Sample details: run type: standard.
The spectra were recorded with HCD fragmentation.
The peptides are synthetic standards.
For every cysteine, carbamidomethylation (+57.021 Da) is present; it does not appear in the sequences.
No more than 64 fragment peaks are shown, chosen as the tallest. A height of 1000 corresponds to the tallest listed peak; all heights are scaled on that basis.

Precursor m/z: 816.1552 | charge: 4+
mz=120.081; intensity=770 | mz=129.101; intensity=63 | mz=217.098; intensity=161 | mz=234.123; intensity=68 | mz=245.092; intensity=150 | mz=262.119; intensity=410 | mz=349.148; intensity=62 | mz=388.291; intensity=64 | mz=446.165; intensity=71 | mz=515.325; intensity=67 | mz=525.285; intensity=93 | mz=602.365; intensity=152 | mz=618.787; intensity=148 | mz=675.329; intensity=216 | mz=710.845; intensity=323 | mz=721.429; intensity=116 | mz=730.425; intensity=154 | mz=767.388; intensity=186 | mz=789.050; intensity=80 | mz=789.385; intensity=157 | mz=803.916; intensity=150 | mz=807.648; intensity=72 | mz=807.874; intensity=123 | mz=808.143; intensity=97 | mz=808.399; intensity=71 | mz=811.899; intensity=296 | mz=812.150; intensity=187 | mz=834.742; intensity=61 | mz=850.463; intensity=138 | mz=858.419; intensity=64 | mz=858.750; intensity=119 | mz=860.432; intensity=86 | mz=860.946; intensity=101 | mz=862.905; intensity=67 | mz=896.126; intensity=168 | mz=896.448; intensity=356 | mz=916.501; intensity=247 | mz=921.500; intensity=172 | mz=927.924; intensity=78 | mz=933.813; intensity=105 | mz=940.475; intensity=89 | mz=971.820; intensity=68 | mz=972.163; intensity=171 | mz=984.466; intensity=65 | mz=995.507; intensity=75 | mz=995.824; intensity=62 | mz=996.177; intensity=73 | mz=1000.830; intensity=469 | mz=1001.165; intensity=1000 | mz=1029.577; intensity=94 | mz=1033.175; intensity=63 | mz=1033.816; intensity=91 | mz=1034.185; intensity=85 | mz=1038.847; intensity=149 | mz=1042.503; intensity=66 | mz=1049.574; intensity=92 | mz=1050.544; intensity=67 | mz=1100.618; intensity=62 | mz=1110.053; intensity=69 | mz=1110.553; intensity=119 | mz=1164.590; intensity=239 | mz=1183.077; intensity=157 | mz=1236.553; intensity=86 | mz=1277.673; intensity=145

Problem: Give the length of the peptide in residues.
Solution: Length: 28 residues.

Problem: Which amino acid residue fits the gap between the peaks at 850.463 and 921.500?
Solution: The gap comes to 71.037. The residue that fits is alanine (A), residue mass 71.037.

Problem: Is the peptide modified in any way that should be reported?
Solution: None to report.

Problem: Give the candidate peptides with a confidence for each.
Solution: FNSNLLAHPDICCISEILDQAEFADLKK
Reliability: high, 99%

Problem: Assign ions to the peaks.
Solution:
1001.165 y26+++ 13C
120.081 immonium F
1000.830 y26+++
262.119 b2
811.899 parent-NH3++++
1164.590 y10
812.150 parent-NH3++++ 13C
921.500 y8
972.163 y25+++ 13C
896.126 y23+++
1183.077 y20++
789.385 y20+++ 13C
803.916 y14++
245.092 b2-NH3
1038.847 y27+++
1277.673 y11
850.463 y7
858.750 y22+++ 13C
721.429 y6
933.813 y24+++
525.285 y9++
1049.574 y9
940.475 y16++
789.050 y20+++
927.924 b16-NH3++
446.165 b4-NH3
234.123 a2
971.820 y25+++
862.905 b15-H2O++
984.466 b17-NH3++
388.291 y3
858.419 y22+++
129.101 y1-H2O
349.148 b3
834.742 y21+++

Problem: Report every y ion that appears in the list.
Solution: y3, y6, y7, y8, y9, y10, y11, y14, y16, y20, y21, y22, y23, y24, y25, y26 and y27.